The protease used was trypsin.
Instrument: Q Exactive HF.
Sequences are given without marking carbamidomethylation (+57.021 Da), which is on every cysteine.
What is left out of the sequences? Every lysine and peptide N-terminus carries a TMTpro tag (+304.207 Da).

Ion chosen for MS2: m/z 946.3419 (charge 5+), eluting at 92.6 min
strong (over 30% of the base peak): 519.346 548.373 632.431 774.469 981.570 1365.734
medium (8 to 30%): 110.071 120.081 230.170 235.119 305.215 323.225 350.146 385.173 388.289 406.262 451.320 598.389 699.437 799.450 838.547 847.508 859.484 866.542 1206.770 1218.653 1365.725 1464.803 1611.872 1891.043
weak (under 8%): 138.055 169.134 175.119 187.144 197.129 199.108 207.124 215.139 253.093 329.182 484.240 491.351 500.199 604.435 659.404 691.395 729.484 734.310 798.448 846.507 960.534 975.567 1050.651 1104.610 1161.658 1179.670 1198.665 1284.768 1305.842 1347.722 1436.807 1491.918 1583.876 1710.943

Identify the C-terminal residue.
It is lysine (K).

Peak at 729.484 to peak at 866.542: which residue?
Taking the difference yields 137.058, in agreement with histidine (H), residue mass 137.059.

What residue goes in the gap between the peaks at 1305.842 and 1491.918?
Here the gap is 186.076, a match for tryptophan (W) with its residue mass of 186.079.

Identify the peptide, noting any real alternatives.
  TILPHDPTADVFVTPAEEKPIEVQWVKPEPK 0.99

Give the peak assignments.
110.071 -> immonium H | 120.081 -> immonium F | 199.108 -> int(PT) | 207.124 -> int(PH-CO) | 235.119 -> int(PH) | 253.093 -> int(HD) | 305.215 -> tag ion | 350.146 -> int(PHD) | 385.173 -> int(DPTA) | 406.262 -> b1 | 451.320 -> y1 | 484.240 -> int(PTADV) | 491.351 -> a2 | 519.346 -> b2 | 548.373 -> y2 | 604.435 -> a3 | 632.431 -> b3 | 659.404 -> y3-H2O | 691.395 -> int(EEK) | 729.484 -> b4 | 774.469 -> y4 | 838.547 -> a5 | 859.484 -> int(PAEEK) | 866.542 -> b5 | 981.570 -> b6 | 1161.658 -> b8-H2O | 1179.670 -> b8 | 1206.770 -> y5 | 1305.842 -> y6 | 1347.722 -> b10-H2O | 1365.734 -> b10 | 1436.807 -> a11 | 1464.803 -> b11 | 1491.918 -> y7 | 1583.876 -> a12 | 1611.872 -> b12 | 1710.943 -> b13 | 1891.043 -> b15-H2O

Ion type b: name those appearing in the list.
b1, b2, b3, b4, b5, b6, b8, b10, b11, b12 and b13.

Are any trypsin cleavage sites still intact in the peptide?
No, none.

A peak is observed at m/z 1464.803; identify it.
The peak at m/z 1464.803 is b11: the first 11 residues (TILPHDPTADV), charge 1+.